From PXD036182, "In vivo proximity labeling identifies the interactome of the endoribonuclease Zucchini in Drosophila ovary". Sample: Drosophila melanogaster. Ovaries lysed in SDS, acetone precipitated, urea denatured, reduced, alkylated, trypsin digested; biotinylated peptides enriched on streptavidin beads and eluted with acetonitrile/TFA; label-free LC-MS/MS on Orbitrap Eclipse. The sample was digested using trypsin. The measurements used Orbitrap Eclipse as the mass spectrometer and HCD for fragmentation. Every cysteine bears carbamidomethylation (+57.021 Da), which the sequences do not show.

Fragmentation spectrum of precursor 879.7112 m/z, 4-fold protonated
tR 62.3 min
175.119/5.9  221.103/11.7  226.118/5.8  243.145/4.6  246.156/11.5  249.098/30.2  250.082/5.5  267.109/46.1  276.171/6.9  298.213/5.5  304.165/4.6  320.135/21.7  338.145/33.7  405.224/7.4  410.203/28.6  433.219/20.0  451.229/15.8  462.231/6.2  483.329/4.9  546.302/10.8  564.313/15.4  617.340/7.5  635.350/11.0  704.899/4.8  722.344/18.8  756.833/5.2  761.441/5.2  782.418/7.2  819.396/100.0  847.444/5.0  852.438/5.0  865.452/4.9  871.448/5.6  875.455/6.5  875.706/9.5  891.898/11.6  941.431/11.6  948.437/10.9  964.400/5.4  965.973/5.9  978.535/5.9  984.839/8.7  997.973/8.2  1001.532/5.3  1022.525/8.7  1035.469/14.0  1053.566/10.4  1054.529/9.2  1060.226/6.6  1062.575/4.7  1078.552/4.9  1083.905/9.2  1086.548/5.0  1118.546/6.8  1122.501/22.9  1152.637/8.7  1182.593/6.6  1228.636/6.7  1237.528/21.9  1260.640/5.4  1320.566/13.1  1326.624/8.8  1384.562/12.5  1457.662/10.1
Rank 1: EHALLAFTLGVKQLIVGVNKM[Oxidation]DSSEPPYSEAR (confidence 99%)
Modifications: oxidation on M21; Chemical formula: C156H251N41O49S; Explained intensity: 88%; Backbone bonds with an ion: 26 of 31; From protein: Elongation factor 1-alpha 1 (eEF1alpha1, P08736); Taxon: Drosophila melanogaster; Observed mass: 3514.816 Da
Fragment matches: 175.12 = y1, 226.12 = b4²⁺, 243.15 = int(NK), 246.16 = y2, 249.10 = b2-H2O, 267.11 = b2, 298.21 = int(ALL), 320.14 = b3-H2O, 338.15 = b3, 410.20 = y7²⁺, 433.22 = b4-H2O, 451.23 = b4, 462.23 = y4, 483.33 = int(KQLI), 546.30 = b5-H2O, 564.31 = b5, 617.34 = b6-H2O, 635.35 = b6, 704.90 = b13²⁺, 722.34 = y6, 756.83 = y13²⁺, 761.44 = b14²⁺, 782.42 = b7, 819.40 = y7, 847.44 = y31⁴⁺, 865.45 = b8-H2O, 875.46 = prec-NH3⁴⁺, 875.71 = prec-NH3⁴⁺ M+1, 891.90 = y16²⁺, 941.43 = y17²⁺, 948.44 = y8, 965.97 = y18-CH4SO²⁺, 978.54 = b9-H2O, 984.84 = y27³⁺, 997.97 = y18²⁺, 1022.53 = y28³⁺, 1035.47 = y9, 1053.57 = b10, 1060.23 = y29³⁺, 1083.91 = y30³⁺, 1086.55 = y20-CH4SO²⁺, 1118.55 = y20²⁺, 1122.50 = y10, 1152.64 = b11, 1182.59 = y21²⁺, 1228.64 = y23-CH4SO²⁺, 1237.53 = y11, 1260.64 = y23²⁺, 1320.57 = y12-CH4SO, 1384.56 = y12